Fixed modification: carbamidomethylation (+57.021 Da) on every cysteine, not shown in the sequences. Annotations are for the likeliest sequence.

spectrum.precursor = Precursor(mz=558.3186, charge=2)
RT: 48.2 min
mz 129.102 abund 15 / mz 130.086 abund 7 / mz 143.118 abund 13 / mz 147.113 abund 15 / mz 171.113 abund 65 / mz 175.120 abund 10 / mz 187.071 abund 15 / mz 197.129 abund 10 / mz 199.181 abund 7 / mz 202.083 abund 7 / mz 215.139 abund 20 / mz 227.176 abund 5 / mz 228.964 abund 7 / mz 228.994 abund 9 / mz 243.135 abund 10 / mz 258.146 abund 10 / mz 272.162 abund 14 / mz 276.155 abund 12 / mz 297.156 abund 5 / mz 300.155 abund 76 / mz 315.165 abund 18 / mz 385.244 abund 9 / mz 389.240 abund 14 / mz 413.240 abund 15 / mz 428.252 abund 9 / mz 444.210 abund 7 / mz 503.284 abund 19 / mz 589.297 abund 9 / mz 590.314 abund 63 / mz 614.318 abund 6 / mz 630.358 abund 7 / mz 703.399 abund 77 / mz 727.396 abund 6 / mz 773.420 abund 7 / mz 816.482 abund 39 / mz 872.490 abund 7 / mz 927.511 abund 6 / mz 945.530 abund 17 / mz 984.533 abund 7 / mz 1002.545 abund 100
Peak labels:
ion	m/z
y1-H2O+	129.102
y1-NH3+	130.086
a2+	143.118
y1+	147.113
b2+	171.113
internal GE	187.071
internal IL-CO	199.181
internal SN	202.083
internal EI-CO	215.139
internal IL	227.176
internal EI	243.135
y2-H2O+	258.146
a3+	272.162
y2+	276.155
internal LSN-H2O	297.156
b3+	300.155
internal LSN	315.165
a4+	385.244
y3+	389.240
b4+	413.240
internal ILSN	428.252
internal SNLE	444.210
y4+	503.284
y5+	590.314
y6+	703.399
b7+	727.396
y7+	816.482
y8-H2O+	927.511
y8+	945.530
y9-H2O+	984.533
y9+	1002.545
Sequence: IGEILSNLEK (confident, 99%)
Modifications: none | Calculated monoisotopic mass: 1114.6234 Da | Precursor error: -0.7 ppm | Intensity explained: 91% | Observed mass: 1114.623 Da

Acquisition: Conditions of this sample: organism: Metallosphaera javensis; material: whole cells; treatment: none (host monoculture). Proteolysis: trypsin. Setup: Orbitrap Exploris 480, HCD.